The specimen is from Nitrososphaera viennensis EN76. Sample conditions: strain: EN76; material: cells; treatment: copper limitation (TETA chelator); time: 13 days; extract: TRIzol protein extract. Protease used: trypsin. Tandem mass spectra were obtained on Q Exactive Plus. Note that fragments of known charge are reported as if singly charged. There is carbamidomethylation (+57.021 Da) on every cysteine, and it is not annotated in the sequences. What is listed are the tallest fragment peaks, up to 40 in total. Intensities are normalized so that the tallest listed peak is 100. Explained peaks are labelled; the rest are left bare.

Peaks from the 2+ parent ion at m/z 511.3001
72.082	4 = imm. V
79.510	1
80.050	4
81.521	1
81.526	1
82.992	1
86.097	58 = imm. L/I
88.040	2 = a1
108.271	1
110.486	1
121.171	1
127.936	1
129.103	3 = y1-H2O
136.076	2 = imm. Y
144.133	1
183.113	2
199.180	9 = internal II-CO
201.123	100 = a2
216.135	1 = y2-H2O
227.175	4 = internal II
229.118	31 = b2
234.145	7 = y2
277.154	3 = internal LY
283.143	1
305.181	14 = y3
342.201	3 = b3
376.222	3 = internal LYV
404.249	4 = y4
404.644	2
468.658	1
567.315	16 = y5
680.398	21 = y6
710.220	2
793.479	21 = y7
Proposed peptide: DIILYVASK [0.99]
Modifications: none
Calculated monoisotopic mass: 1020.5855 Da
Backbone bonds with an ion: 6 of 8
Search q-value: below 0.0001
Protein: Aconitate hydratase (aco, A0A060HP07)
Residues: 222-230
Organism: Nitrososphaera viennensis